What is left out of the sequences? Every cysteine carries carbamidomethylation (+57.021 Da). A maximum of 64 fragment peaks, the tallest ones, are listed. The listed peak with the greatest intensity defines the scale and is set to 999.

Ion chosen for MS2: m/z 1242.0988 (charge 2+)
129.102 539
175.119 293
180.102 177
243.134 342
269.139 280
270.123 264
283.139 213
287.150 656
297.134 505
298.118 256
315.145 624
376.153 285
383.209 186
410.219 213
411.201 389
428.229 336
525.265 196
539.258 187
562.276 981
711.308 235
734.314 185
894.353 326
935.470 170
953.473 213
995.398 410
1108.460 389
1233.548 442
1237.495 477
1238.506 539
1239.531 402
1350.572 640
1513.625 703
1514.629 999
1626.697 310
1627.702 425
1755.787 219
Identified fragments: y1 (175.119), y4 (562.276), y7 (894.353), y8 (995.398), b2 (315.145), b3 (428.229), b2-H2O (297.134), b2-NH3 (298.118), b3-H2O (410.219), b3-NH3 (411.201), b4-H2O (539.258), b6-H2O (711.308), b8-NH3 (953.473), a2 (287.150), int IE (243.134)
Interpretation: QWIEGDKLYLELTCGDQVCR
Probability correct: 90%
Calculated mass: 2482.1621 Da
Precursor error: +8.4 ppm
Share of listed intensity explained: 43%
Organism: Homo sapiens
Precursor neutral mass: 2482.183 Da
Residues the ladder does not order: Q1-W2, E4-L12, C14-D16, Q17-C19

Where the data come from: Biological source: Homo sapiens. Conditions of this sample: clinical group: histologically normal; time: fetal; material: liver; extract: basic reversed-phase peptide fractionation; method: basic reversed-phase fractionation, LTQ Orbitrap Elite; fraction: 35. Proteins were subjected to digestion with trypsin. Fragmentation technique: HCD.